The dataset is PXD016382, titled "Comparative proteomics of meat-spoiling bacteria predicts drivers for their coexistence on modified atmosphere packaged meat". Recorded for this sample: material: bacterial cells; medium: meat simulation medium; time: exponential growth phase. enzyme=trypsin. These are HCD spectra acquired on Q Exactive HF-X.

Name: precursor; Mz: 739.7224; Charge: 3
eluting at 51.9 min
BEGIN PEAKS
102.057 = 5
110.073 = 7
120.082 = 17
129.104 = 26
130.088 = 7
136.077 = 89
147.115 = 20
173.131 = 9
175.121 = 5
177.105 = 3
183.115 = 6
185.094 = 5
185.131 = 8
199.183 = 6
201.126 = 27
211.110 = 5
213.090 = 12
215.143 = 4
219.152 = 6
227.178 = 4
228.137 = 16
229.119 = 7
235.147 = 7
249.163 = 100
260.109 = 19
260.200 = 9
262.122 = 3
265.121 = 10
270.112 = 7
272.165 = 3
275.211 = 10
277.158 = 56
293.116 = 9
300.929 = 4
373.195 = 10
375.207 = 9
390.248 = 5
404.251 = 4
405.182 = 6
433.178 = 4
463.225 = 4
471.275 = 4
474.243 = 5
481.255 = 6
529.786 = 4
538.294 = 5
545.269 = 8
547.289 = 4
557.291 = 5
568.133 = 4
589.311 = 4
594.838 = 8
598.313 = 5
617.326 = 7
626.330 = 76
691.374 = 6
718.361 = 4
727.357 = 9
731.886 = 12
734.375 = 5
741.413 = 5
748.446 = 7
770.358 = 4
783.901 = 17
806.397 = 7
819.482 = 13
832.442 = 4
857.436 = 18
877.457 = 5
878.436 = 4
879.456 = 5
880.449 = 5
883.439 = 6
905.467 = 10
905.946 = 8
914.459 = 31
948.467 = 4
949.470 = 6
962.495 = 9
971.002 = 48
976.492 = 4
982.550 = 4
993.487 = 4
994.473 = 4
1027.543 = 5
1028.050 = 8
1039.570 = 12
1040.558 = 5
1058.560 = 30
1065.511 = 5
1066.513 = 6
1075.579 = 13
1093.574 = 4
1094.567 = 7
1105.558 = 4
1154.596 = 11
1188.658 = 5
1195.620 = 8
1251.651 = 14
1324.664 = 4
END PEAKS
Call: YLLNFLEEHPNLNSEEKK - 99%
Mods: none; Calculated monoisotopic mass: 2216.1113 Da; Intensity explained: 54%; Bond coverage: 14 of 17; Source protein: Bacteriocin immunity protein (KII88_04630, A0AB35FYX0); Taxon: Leuconostoc gelidum; Observed mass: 2216.145 Da; Residues whose order the peaks leave open: N11-L12, N13-E15
Ion assignments:
249.16	a2+
136.08	Imm-Y
277.16	b2+
971.00	y16++
914.46	y15++
1058.56	y9+
129.10	y1-H2O+
147.12	y1+
857.44	y14++
783.90	y13++
120.08	Imm-F
228.14	int LN
275.21	y2+
375.21	int LNF
727.36	y12++
962.50	y16-NH3++
1028.05	y17++ M+1
1195.62	y10+
905.95	y15-NH3++
130.09	y1-NH3+
110.07	Imm-H
481.26	y8++
199.18	int LL-CO
1027.54	y17++
1040.56	y9-H2O+
734.38	y6+
598.31	y10++
102.06	Imm-E
390.25	b3+
404.25	y3+
227.18	int LL
529.79	y9++
1324.66	y11+
589.31	y10-H2O++
262.12	int NF
Probable co-eluting peptide: EVPDGYANNFLIK/2 at m/z 740.39, with b2+ 229.12, y2+ 260.20, y6+ 748.45, y7+ 819.48, y8+ 982.55, y9+ 1039.57, y10+ 1154.60, y11+ 1251.65